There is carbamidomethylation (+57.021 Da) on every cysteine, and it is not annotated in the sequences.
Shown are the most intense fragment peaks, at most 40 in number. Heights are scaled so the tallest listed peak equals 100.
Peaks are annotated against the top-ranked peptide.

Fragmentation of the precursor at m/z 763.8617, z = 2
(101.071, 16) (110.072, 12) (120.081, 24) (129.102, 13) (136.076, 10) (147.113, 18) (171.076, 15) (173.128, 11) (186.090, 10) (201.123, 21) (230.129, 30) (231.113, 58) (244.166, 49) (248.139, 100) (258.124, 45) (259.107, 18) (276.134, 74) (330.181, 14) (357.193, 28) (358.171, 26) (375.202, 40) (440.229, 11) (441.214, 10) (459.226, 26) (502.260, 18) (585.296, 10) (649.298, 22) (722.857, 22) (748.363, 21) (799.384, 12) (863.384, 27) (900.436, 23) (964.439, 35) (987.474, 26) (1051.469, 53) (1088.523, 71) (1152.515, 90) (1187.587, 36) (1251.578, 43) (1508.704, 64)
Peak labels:
147.113: y1
244.166: y2
502.260: y5
649.298: y6
748.363: y7
863.384: y8
964.439: y9
1051.469: y10
1152.515: y11
1251.578: y12
276.134: b2
375.202: b3
129.102: y1-H2O
585.296: y6-CH4SO
900.436: y9-CH4SO
987.474: y10-CH4SO
1088.523: y11-CH4SO
1187.587: y12-CH4SO
258.124: b2-H2O
259.107: b2-NH3
357.193: b3-H2O
358.171: b3-NH3
459.226: b4-NH3
101.071: a1
248.139: a2
173.128: VT-CO internal
201.123: VT internal
120.081: immonium F
Call: QFVTSTDVM[+15.9949]SGNPK
ID confidence: 99%
Mods: oxidation on M9
Chemical formula: C64H103N17O24S
Theoretical neutral mass: 1525.7083 Da
Backbone bonds with an ion: 10 of 13
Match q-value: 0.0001
Protein: Plastin-3 (pls3, Q6DG81)
Residues: 347-360
Species: Danio rerio
Neutral mass: 1525.709 Da
Residues whose order the peaks leave open: Q1-F2, S10-N12

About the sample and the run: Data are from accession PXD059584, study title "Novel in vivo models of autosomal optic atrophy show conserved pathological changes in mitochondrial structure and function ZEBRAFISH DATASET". The specimen is from Danio rerio. Sample details: material: larval heads. The protein sample was treated with trypsin for digestion. Spectra were acquired on Q Exactive. The peak lists were processed by MaxQuant, which moves fragments of known charge to their 1+ m/z.